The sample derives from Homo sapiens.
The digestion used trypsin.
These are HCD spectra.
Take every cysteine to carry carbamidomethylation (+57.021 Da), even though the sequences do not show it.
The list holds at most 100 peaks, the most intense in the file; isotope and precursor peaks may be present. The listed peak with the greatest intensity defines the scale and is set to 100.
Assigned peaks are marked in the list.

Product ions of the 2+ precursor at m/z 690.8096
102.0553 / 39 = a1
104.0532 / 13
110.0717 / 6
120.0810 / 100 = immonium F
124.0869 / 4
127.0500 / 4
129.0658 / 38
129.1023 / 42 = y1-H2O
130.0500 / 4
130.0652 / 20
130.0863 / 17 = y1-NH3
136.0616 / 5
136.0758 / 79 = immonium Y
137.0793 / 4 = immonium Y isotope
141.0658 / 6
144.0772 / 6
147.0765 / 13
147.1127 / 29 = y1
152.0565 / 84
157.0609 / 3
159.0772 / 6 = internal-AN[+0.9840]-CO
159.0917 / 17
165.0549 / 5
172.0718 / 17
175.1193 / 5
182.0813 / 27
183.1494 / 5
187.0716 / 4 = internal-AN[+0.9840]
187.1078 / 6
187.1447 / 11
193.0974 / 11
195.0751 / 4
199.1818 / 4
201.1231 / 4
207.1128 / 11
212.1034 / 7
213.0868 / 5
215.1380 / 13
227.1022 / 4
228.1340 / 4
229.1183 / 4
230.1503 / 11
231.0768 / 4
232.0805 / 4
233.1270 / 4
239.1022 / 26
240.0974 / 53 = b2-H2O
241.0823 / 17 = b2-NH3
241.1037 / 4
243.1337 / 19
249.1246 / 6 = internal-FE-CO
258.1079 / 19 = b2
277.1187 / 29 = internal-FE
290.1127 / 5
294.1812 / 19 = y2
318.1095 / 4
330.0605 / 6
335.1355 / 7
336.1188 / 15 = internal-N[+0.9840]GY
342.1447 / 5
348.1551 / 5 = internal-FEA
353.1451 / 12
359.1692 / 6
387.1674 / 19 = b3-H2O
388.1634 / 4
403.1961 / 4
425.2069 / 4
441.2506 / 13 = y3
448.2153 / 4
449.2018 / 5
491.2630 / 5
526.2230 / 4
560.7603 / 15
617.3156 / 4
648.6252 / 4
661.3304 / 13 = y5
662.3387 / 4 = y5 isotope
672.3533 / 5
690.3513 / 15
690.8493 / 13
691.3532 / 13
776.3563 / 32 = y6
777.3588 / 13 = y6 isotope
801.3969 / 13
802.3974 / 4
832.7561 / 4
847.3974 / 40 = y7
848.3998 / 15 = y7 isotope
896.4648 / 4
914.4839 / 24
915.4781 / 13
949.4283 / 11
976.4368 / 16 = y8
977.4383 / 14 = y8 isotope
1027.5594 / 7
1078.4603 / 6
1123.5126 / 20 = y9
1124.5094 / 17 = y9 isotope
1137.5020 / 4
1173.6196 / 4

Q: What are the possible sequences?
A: EQFEAN[+0.9840]GYFFK
How sure: 99%
Alternative assignments: none in contention

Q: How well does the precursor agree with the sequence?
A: By calculation the m/z is 690.8090, which means an error of +0.9 ppm.